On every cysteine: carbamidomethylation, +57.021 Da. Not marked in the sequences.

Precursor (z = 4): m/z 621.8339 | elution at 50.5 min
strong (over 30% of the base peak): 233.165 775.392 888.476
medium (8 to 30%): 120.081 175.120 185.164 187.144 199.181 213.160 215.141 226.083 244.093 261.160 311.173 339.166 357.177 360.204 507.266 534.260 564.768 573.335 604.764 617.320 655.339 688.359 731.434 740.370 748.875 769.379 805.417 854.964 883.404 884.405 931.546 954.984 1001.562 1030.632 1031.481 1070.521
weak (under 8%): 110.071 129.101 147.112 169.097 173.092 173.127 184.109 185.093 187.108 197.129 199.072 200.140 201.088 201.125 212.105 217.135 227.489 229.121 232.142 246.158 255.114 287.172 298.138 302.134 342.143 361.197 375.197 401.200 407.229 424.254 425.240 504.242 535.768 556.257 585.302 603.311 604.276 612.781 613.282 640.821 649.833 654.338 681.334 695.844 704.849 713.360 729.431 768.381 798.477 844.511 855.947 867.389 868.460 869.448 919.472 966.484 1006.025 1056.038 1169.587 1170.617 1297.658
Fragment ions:
* 233.165 = a2
* 120.081 = Imm-F
* 748.875 = y13++
* 261.160 = b2
* 617.320 = prec-H2O++++
* 175.120 = y1
* 805.417 = y14++
* 740.370 = y6
* 1070.521 = y9
* 954.984 = y17++
* 854.964 = y15++
* 110.071 = Imm-H
* 919.472 = y16++
* 704.849 = y12-NH3++
* 1169.587 = y10
* 868.460 = y7
* 1297.658 = y11
* 640.821 = y11-NH3++
* 603.311 = y5
* 1056.038 = y19++
* 232.142 = y2
* 535.768 = y9++
* 585.302 = y10++
* 713.360 = y12++
* 302.134 = internal-TAE
Matches:
#1 IFLTTAEVIAQQVSDKHLEEGR [99%]
Mods: none
Theoretical neutral mass: 2483.3020 Da
Error: +1.8 ppm
Share of listed intensity explained: 24%
Protein match: Malic enzyme (ME1, B8Y898)
Taxon: Bos taurus
Residues whose order the peaks leave open: I1-F2, S14-D15, L18-E20
Another precursor seems to contribute: ENLISALEEAR, 2+, precursor 622.83. Ions: b2 244.093, y2 246.158, b3 357.177, y3 375.197, y4 504.242, y6 688.359, y7 775.392, y8 888.476, y9 1001.562

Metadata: The biological material was derived from Bos taurus. Experimental condition: strain: Holstein; material: rumen epithelium. Digestion enzyme: trypsin. Spectra were recorded on Q Exactive HF using HCD fragmentation.